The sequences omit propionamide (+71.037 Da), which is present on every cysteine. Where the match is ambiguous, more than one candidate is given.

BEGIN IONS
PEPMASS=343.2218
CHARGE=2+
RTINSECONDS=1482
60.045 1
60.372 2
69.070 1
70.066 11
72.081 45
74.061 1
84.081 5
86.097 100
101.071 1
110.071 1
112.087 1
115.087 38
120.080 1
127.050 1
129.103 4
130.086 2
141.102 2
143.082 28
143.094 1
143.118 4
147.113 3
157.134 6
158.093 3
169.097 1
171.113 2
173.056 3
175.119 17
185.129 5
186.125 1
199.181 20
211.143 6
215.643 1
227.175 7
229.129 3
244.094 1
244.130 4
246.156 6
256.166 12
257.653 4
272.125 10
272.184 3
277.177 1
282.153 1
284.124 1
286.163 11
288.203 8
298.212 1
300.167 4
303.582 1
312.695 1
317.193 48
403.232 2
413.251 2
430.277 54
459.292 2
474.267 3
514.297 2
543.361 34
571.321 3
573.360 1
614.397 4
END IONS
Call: AALLAAR (0.50); else AALIAAR (0.50)
The sequence fits with Ile and with Leu.
Observed mass: 684.429 Da
Peak annotations, assuming the first: 86.097 -> imm(L/I), 112.087 -> imm(R-NH3), 115.087 -> a2, 143.082 -> b2, 157.134 -> AL-CO internal, 158.093 -> y1-NH3, 175.119 -> y1, 185.129 -> AL internal, 199.181 -> LL-CO internal, 215.643 -> y4^2, 227.175 -> LL internal, 229.129 -> y2-NH3, 246.156 -> y2, 256.166 -> b3, 272.184 -> y5^2, 298.212 -> ALL internal, 300.167 -> y3-NH3, 317.193 -> y3, 413.251 -> y4-NH3, 430.277 -> y4, 543.361 -> y5, 614.397 -> y6

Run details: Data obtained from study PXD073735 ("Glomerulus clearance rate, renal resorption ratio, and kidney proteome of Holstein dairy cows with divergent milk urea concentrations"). Organism of origin: Bos taurus. Experimental condition: strain: German Holstein; material: kidney cortex and medulla; medium: total mixed ration, 15% crude protein. The protease here was trypsin. Instrument used: Q Exactive HF.